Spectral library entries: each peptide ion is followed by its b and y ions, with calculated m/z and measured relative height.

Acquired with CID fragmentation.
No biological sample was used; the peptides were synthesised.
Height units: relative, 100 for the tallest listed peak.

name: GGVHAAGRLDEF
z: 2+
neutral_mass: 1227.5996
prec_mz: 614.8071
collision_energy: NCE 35
m_z: [351.1775, 353.6908, 368.6848, 404.2034, 410.1558, 422.2146, 439.7220, 467.7463, 493.2518, 508.2514, 523.2399, 532.2676, 550.2732, 557.7856, 586.2964, 679.3409, 706.3743, 736.3624, 807.3995, 819.4584, 878.4366, 934.4854, 1015.4955, 1063.5280]
relInt: [20, 6, 1, 4, 4, 34, 5, 59, 26, 100, 24, 82, 18, 32, 9, 3, 10, 34, 65, 7, 77, 12, 10, 4]
assignment: ["b(4)", "b(8)²⁺", "y(6)²⁺", "y(7)²⁺", "y(3)", "b(5)", "y(8)²⁺", "b(10)²⁺", "b(6)", "y(9)²⁺", "y(4)", "b(11)²⁺", "b(7)", "y(10)²⁺", "y(11)²⁺", "y(5)", "b(8)", "y(6)", "y(7)", "b(9)", "y(8)", "b(10)", "y(9)", "b(11)"]

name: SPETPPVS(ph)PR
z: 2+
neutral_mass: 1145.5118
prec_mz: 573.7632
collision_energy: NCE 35
m_z: [175.1190, 185.0921, 272.1717, 314.1347, 366.6757, 415.1823, 417.1995, 439.1701, 481.7208, 512.2351, 530.2472, 538.2385, 635.2913, 708.3563, 732.3440, 833.3917, 962.4343, 972.4074]
relInt: [3, 7, 18, 9, 13, 43, 2, 7, 3, 3, 11, 4, 9, 4, 100, 11, 2, 4]
assignment: ["y(1)", "b(2)", "y(2)", "b(3)", "y(6)²⁺", "b(4)", "y(7)²⁺", "y(3)", "y(8)²⁺", "b(5)", "y(9)²⁺", "y(4)", "y(5)", "b(7)", "y(6)", "y(7)", "y(8)", "b(9)"]

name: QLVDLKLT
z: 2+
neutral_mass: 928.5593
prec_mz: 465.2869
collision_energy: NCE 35
m_z: [233.1496, 242.1499, 344.7156, 361.2445, 401.2577, 456.2453, 474.3286, 589.3555, 688.4240, 697.4243]
relInt: [2, 2, 3, 12, 6, 100, 3, 5, 4, 1]
assignment: ["y(2)", "b(2)", "y(6)²⁺", "y(3)", "y(7)²⁺", "b(4)", "y(4)", "y(5)", "y(6)", "b(6)"]

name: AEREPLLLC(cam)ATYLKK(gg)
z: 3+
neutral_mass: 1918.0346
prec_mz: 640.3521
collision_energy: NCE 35
m_z: [195.1290, 201.0870, 243.6190, 261.1557, 292.1454, 333.2027, 348.6874, 357.1881, 383.7265, 389.2507, 405.2294, 419.2451, 461.7715, 486.2307, 499.2604, 502.3347, 541.7868, 555.8024, 577.3054, 583.2834, 612.3445, 627.8292, 665.3981, 668.8865, 696.3675, 709.3608, 717.4129, 766.4457, 781.9342, 809.4516, 829.9504, 837.4828, 859.9847, 922.5356, 924.5060, 997.5135, 1082.5663, 1110.5975, 1153.6034]
relInt: [1, 2, 4, 22, 1, 4, 1, 6, 7, 26, 12, 5, 49, 6, 30, 52, 57, 32, 37, 11, 18, 45, 56, 2, 18, 24, 7, 100, 5, 51, 11, 53, 3, 41, 5, 28, 6, 4, 3]
assignment: ["y(2)²⁺", "b(2)", "b(4)²⁺", "y(1)", "b(5)²⁺", "y(4)²⁺", "b(6)²⁺", "b(3)", "y(5)²⁺", "y(2)", "b(7)²⁺", "y(6)²⁺", "b(8)²⁺", "b(4)", "y(7)²⁺", "y(3)", "b(9)²⁺", "y(8)²⁺", "b(10)²⁺", "b(5)", "y(9)²⁺", "b(11)²⁺", "y(4)", "y(10)²⁺", "b(6)", "b(12)²⁺", "y(11)²⁺", "y(5)", "y(12)²⁺", "b(7)", "b(14)²⁺", "y(6)", "y(13)²⁺", "b(8)", "y(14)²⁺", "y(7)", "b(9)", "y(8)", "b(10)"]

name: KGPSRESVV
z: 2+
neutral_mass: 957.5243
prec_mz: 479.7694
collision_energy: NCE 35
m_z: [186.1237, 217.1547, 328.1797, 370.2085, 371.6957, 387.2112, 415.7220, 421.2299, 433.2293, 526.3096, 589.3304, 655.3522, 676.3624, 773.4152, 830.4366, 841.4526]
relInt: [4, 3, 3, 2, 5, 14, 5, 79, 1, 3, 2, 3, 2, 32, 100, 5]
assignment: ["b(2)", "y(2)", "b(6)²⁺", "b(4)", "b(7)²⁺", "y(7)²⁺", "y(8)²⁺", "b(8)²⁺", "y(4)", "b(5)", "y(5)", "b(6)", "y(6)", "y(7)", "y(8)", "b(8)"]

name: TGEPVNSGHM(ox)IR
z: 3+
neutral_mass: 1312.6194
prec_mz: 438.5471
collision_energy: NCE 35
m_z: [159.0764, 288.1190, 415.7005, 465.2347, 513.7191, 570.2611, 578.2824, 606.7932]
relInt: [6, 11, 2, 2, 100, 5, 8, 11]
assignment: ["b(2)", "b(3)", "y(7)²⁺", "y(8)²⁺", "b(10)²⁺", "b(11)²⁺", "y(10)²⁺", "y(11)²⁺"]

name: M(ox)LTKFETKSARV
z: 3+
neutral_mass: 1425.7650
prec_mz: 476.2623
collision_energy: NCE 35
m_z: [261.1267, 280.6794, 345.2245, 362.1744, 383.6938, 395.7245, 432.2565, 434.2177, 533.3062, 541.7812, 560.3515, 577.2997, 583.8300, 640.3721]
relInt: [16, 5, 3, 5, 3, 19, 5, 30, 24, 5, 19, 11, 100, 70]
assignment: ["b(2)", "y(5)²⁺", "y(3)", "b(3)", "b(6)²⁺", "y(7)²⁺", "y(4)", "b(7)²⁺", "y(9)²⁺", "b(9)²⁺", "y(5)", "b(10)²⁺", "y(10)²⁺", "y(11)²⁺"]

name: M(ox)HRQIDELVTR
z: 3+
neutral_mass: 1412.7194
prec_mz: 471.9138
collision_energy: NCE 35
m_z: [175.1190, 221.1050, 244.6632, 276.1666, 285.1016, 309.1845, 341.6763, 375.2350, 399.1898, 423.2400, 441.2027, 463.7111, 488.3191, 520.2531, 565.3198, 569.2613, 617.3617, 620.3112, 633.8493, 682.3453, 732.3887, 797.3723, 845.4727, 926.4149]
relInt: [6, 10, 4, 20, 20, 2, 22, 46, 100, 12, 42, 56, 36, 36, 56, 14, 44, 8, 24, 8, 30, 14, 8, 4]
assignment: ["y(1)", "b(3)²⁺", "y(4)²⁺", "y(2)", "b(2)", "y(5)²⁺", "b(5)²⁺", "y(3)", "b(6)²⁺", "y(7)²⁺", "b(3)", "b(7)²⁺", "y(4)", "b(8)²⁺", "y(9)²⁺", "b(4)", "y(5)", "b(10)²⁺", "y(10)²⁺", "b(5)", "y(6)", "b(6)", "y(7)", "b(7)"]

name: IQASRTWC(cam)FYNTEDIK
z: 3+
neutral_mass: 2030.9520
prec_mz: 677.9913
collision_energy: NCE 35
m_z: [242.1499, 260.1969, 313.1870, 422.2272, 502.2426, 575.7767, 595.2634, 605.3141, 657.3084, 657.3679, 714.3299, 719.3570, 816.8774, 829.3750, 843.4471, 860.3934, 882.4203, 886.8885, 895.9120, 943.4305, 959.9412, 1003.4778, 1029.4888, 1189.5194]
relInt: [5, 2, 1, 2, 2, 3, 2, 2, 1, 3, 1, 5, 1, 2, 2, 10, 5, 12, 100, 4, 9, 1, 3, 1]
assignment: ["b(2)", "y(2)", "b(3)", "b(7)²⁺", "b(8)²⁺", "b(9)²⁺", "y(9)²⁺", "y(5)", "b(10)²⁺", "b(6)", "b(11)²⁺", "y(6)", "y(12)²⁺", "b(13)²⁺", "b(7)", "y(13)²⁺", "y(7)", "b(14)²⁺", "y(14)²⁺", "b(15)²⁺", "y(15)²⁺", "b(8)", "y(8)", "y(9)"]

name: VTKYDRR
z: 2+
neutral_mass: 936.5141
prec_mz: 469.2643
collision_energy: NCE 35
m_z: [175.1190, 201.1234, 305.1588, 329.2183, 331.2201, 369.2063, 382.2085, 419.7301, 446.2470, 492.2816, 607.3086, 609.3104, 737.4053, 763.4097]
relInt: [28, 3, 1, 4, 91, 14, 1, 16, 6, 5, 100, 4, 1, 10]
assignment: ["y(1)", "b(2)", "y(4)²⁺", "b(3)", "y(2)", "y(5)²⁺", "b(6)²⁺", "y(6)²⁺", "y(3)", "b(4)", "b(5)", "y(4)", "y(5)", "b(6)"]

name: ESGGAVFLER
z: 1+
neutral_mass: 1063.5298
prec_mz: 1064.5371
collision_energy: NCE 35
m_z: [304.1616, 417.2456, 501.2303, 564.3140, 648.2988, 663.3824, 734.4196, 761.3828, 791.4410, 848.4625, 890.4254, 935.4945]
relInt: [1, 1, 5, 6, 6, 5, 4, 4, 7, 14, 3, 100]
assignment: ["y(2)", "y(3)", "b(6)", "y(4)", "b(7)", "y(5)", "y(6)", "b(8)", "y(7)", "y(8)", "b(9)", "y(9)"]

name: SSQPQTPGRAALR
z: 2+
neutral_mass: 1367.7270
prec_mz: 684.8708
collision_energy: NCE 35
m_z: [288.2030, 303.1299, 359.2401, 370.7299, 400.1827, 421.2538, 430.2773, 470.2358, 485.2831, 528.2413, 533.8094, 541.2729, 586.3784, 597.8149, 629.2889, 641.3547, 643.3998, 740.4526, 841.5002, 939.4643, 969.5588, 1010.5014, 1066.6116, 1081.5385, 1194.6702]
relInt: [3, 6, 5, 8, 3, 6, 18, 2, 3, 3, 100, 3, 2, 18, 6, 65, 8, 19, 5, 11, 3, 3, 10, 6, 50]
assignment: ["y(2)", "b(3)", "y(3)", "y(7)²⁺", "b(4)", "y(8)²⁺", "y(4)", "b(9)²⁺", "y(9)²⁺", "b(5)", "y(10)²⁺", "b(11)²⁺", "y(5)", "b(12)²⁺", "b(6)", "y(12)²⁺", "y(6)", "y(7)", "y(8)", "b(9)", "y(9)", "b(10)", "y(10)", "b(11)", "y(11)"]

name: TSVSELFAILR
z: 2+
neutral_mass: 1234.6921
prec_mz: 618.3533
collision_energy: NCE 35
m_z: [175.1190, 189.0870, 288.1554, 366.7420, 375.1874, 401.2871, 431.2633, 472.3242, 474.7793, 504.2300, 524.3135, 567.8295, 732.4767, 764.3825, 835.4196, 861.5193, 948.5037, 1047.6198, 1061.5878, 1134.6517]
relInt: [2, 1, 20, 2, 10, 17, 4, 29, 3, 15, 8, 4, 33, 7, 7, 17, 100, 9, 6, 1]
assignment: ["y(1)", "b(2)", "b(3)", "y(6)²⁺", "b(4)", "y(3)", "y(7)²⁺", "y(4)", "y(8)²⁺", "b(5)", "y(9)²⁺", "y(10)²⁺", "y(6)", "b(7)", "b(8)", "y(7)", "b(9)", "y(9)", "b(10)", "y(10)"]

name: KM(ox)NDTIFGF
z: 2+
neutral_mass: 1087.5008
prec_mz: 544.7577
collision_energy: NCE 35
m_z: [166.0863, 223.1077, 276.1376, 370.1761, 390.1806, 433.7075, 462.2182, 483.2602, 505.2075, 584.3079, 606.2552, 719.3392, 813.3777, 866.4077, 923.4291]
relInt: [14, 41, 2, 70, 1, 5, 23, 7, 7, 5, 7, 100, 2, 83, 34]
assignment: ["y(1)", "y(2)", "b(2)", "y(3)", "b(3)", "b(7)²⁺", "b(8)²⁺", "y(4)", "b(4)", "y(5)", "b(5)", "b(6)", "y(7)", "b(7)", "b(8)"]